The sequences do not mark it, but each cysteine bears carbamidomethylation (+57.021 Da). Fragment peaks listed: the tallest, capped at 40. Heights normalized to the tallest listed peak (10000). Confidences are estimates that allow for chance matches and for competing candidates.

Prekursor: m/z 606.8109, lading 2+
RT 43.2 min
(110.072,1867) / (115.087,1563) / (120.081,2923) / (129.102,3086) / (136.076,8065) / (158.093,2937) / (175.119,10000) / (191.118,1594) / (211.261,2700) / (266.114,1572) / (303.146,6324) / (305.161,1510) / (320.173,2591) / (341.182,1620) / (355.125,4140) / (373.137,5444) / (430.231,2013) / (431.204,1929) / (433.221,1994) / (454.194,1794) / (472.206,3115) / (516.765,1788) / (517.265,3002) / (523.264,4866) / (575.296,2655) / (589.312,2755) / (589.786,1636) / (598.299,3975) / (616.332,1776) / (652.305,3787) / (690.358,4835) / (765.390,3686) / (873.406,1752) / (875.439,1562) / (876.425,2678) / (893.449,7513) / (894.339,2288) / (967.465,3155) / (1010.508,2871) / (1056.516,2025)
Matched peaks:
y1 +R 175.12
y4 +YNA 523.26
y5 +E 652.31
y6 +L 765.39
y7 +Q 893.45
b2 +YR 320.17
b5 +QLE 690.36
b7 +YN 967.47
y1-NH3 158.09
y7-H2O 875.44
y7-NH3 876.43
y8-NH3++ 516.77
b2-NH3 303.15
b3-NH3 431.20
precursor-NH3++ 598.30
immonium Y 136.08
Best hit: YRQLEYNAR
Reliability: 99%
Competing matches: -
Elemental formula: C53H81N17O16; Calculated monoisotopic mass: 1211.6047 Da; Precursor mass error: +2.1 ppm; Intensity explained: 55%; Protein match: Plakophilin-1 (PKP1, Q13835); Organism: Homo sapiens

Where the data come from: The sample was obtained from Homo sapiens. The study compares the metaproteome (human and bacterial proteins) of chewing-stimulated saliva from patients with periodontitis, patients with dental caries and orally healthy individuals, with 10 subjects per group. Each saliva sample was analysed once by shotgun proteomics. Cleaved with trypsin. Ion dissociation was performed by HCD.